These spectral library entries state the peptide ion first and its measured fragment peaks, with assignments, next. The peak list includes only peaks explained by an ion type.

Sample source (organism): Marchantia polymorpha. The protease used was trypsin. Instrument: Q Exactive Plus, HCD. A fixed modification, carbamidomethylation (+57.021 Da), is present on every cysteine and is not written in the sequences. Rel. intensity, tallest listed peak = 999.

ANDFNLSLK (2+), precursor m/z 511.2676
> 120.081 537 <Imm-F>
> 129.102 371 <y1-18>
> 130.086 360 <y1-17>
> 147.112 679 <y1>
> 158.092 162 <a2>
> 169.060 561 <b2-17>
> 186.087 573 <b2>
> 200.139 151 <internal NL-28>
> 201.124 162 <internal LS>
> 228.133 149 <internal NL>
> 230.076 159 <internal ND>
> 260.195 213 <y2>
> 284.087 160 <b3-17>
> 301.114 203 <b3>
> 347.228 624 <y3>
> 377.146 187 <internal NDF>
> 460.312 306 <y4>
> 574.355 632 <y5>
> 721.422 534 <y6>
> 836.448 999 <y7>
> 933.462 132 <y8-17>
Posterior probability: 99%

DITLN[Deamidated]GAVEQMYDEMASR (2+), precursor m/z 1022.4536
> 136.075 57 <Imm-Y>
> 175.118 142 <y1>
> 187.143 233 <internal IT-28>
> 197.128 105 <internal IT-18>
> 201.122 598 <a2>
> 215.138 160 <internal IT>
> 229.117 568 <b2>
> 244.092 199 <internal N[Deamidated]GA>
> 262.149 179 <y2>
> 286.138 105 <internal LN[Deamidated]G>
> 312.153 989 <b3-18>
> 330.164 904 <b3>
> 333.186 221 <y3>
> 343.159 153 <internal N[Deamidated]GAV>
> 357.174 76 <internal VEQ>
> 387.184 60 <internal TLN[Deamidated]G>
> 425.237 313 <b4-18>
> 443.246 68 <b4>
> 464.226 204 <y4>
> 593.268 329 <y5>
> 668.322 138 <b7-18>
> 686.332 114 <b7>
> 708.294 239 <y6>
> 767.388 52 <b8-18>
> 857.870 216 <y15(2+)>
> 871.356 371 <y7>
> 1002.395 386 <y8>
> 1113.427 92 <y9-17>
> 1130.452 429 <y9>
> 1241.483 76 <y10-18>
> 1259.497 952 <y10>
> 1358.564 600 <y11>
> 1429.599 306 <y12>
> 1486.621 227 <y13>
> 1583.630 83 <y14-18>
> 1584.624 91 <y14-17>
> 1601.649 999 <y14>
> 1714.729 108 <y15>
Posterior probability: 98%

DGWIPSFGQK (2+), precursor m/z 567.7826
> 101.071 16 <Imm-Q>
> 120.081 90 <Imm-F>
> 129.102 38 <y1-18>
> 130.086 17 <y1-17>
> 145.060 14 <a2>
> 147.112 30 <y1>
> 159.091 896 <Imm-W>
> 173.055 38 <b2>
> 185.092 11 <internal PS>
> 244.108 36 <internal GW>
> 257.160 14 <y2-18>
> 258.145 13 <y2-17>
> 275.171 13 <y2>
> 315.166 11 <y3-17>
> 331.139 37 <a3>
> 341.124 109 <b3-18>
> 359.134 461 <b3>
> 389.181 16 <internal PSFG>
> 479.260 72 <y4>
> 517.241 59 <internal PSFGQ>
> 646.321 28 <y6-17>
> 663.344 999 <y6>
> 758.415 11 <y7-18>
> 776.427 214 <y7>
> 962.507 13 <y8>
Posterior probability: 99%